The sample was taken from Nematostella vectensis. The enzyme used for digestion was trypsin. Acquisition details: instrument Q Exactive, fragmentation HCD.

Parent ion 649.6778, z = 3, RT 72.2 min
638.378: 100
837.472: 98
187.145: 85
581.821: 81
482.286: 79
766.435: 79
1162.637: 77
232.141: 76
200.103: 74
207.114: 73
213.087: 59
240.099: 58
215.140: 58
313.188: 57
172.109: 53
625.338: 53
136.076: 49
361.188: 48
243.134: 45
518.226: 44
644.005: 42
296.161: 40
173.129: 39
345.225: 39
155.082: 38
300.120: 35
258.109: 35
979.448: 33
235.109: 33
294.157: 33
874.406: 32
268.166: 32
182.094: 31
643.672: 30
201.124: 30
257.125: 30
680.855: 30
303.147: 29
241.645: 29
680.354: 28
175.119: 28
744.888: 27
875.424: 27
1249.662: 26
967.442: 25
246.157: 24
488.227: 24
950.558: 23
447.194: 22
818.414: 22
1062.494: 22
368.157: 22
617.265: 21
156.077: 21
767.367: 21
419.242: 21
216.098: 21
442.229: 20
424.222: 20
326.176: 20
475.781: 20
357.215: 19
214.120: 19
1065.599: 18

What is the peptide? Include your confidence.
QAIEQQSPDIAQGVHIGR
Match probability: 0.99

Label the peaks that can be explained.
* 172.11 = a2
* 175.12 = y1
* 182.09 = b2-H2O
* 200.10 = b2
* 213.09 = internal-PD
* 215.14 = internal-IE-CO
* 216.10 = internal-QS
* 232.14 = y2
* 240.10 = internal-EQ-H2O
* 241.65 = y4(2+)
* 243.13 = internal-IE
* 257.13 = internal-QQ
* 258.11 = internal-EQ
* 294.16 = internal-GVH
* 296.16 = b3-NH3
* 300.12 = internal-SPD
* 313.19 = b3
* 345.23 = y3
* 419.24 = y8(2+)
* 424.22 = b4-H2O
* 442.23 = b4
* 475.78 = y9(2+)
* 482.29 = y4
* 581.82 = y11(2+)
* 625.34 = y12(2+)
* 638.38 = y6
* 643.67 = parent-H2O(3+)
* 644.01 = parent-NH3(3+)
* 680.86 = y13-NH3(2+)
* 744.89 = y14-NH3(2+)
* 766.44 = y7
* 767.37 = b7-H2O
* 837.47 = y8
* 950.56 = y9
* 979.45 = b9-H2O
* 1162.64 = y11
* 1249.66 = y12

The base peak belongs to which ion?
The ion y6 gives the peak at m/z 638.378; it corresponds to the last 6 residues (GVHIGR), charge 1+.

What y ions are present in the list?
y1, y2, y3, y4, y6, y7, y8, y9, y11 and y12.